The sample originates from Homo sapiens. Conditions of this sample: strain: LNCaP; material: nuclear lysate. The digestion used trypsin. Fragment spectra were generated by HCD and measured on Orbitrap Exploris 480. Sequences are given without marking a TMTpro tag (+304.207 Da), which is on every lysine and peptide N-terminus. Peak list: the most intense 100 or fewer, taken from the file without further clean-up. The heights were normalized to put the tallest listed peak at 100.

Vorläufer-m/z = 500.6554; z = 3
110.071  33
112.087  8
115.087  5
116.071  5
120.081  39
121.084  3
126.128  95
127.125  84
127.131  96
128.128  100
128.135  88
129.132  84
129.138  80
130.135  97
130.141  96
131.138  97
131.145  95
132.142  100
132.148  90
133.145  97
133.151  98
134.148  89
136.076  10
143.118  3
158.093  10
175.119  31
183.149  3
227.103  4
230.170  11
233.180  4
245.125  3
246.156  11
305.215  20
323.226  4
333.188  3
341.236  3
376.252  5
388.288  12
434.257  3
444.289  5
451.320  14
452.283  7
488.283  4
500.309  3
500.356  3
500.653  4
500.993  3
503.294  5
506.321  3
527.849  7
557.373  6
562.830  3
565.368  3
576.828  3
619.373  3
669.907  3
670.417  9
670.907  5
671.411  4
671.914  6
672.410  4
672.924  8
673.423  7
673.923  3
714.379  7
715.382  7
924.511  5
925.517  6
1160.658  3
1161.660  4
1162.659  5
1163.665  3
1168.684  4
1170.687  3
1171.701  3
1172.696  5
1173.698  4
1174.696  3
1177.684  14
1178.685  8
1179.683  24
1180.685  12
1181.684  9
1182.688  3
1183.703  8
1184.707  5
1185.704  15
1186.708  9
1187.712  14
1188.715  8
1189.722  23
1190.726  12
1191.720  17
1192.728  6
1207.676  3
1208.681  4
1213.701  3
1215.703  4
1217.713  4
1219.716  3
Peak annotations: 175.119 -> y(1) +R | 333.188 -> y(3) +AS | 503.294 -> y(5) +GL | 452.283 -> b(1) +F | 565.368 -> b(2) +L | 527.849 -> b(4)^2 +KG | 158.093 -> y(1)-17 | 245.125 -> y(2)-17 | 112.087 -> R-17 immonium | 120.081 -> F immonium | 305.215 -> intact tag | 126.128 -> tag reporter | 127.125 -> tag reporter | 127.131 -> tag reporter | 128.128 -> tag reporter | 128.135 -> tag reporter | 129.132 -> tag reporter | 129.138 -> tag reporter | 130.135 -> tag reporter | 130.141 -> tag reporter | 131.138 -> tag reporter | 131.145 -> tag reporter | 132.142 -> tag reporter | 132.148 -> tag reporter | 133.145 -> tag reporter | 133.151 -> tag reporter | 134.148 -> tag reporter | 121.084 -> F immonium M+1
Top candidate: FLKGLASR
P(correct): 99%
Modified residues: only the fixed ones; Formula: C57[13C]14H120N14[15N]4O16; Monoisotopic mass: 1498.9481 Da; Backbone bonds with an ion: 6 of 7; Protein: DNA repair nuclease/redox regulator APEX1 (APEX1, P27695); Protein positions: 195-202; Species: Homo sapiens; Precursor neutral mass: 1498.944 Da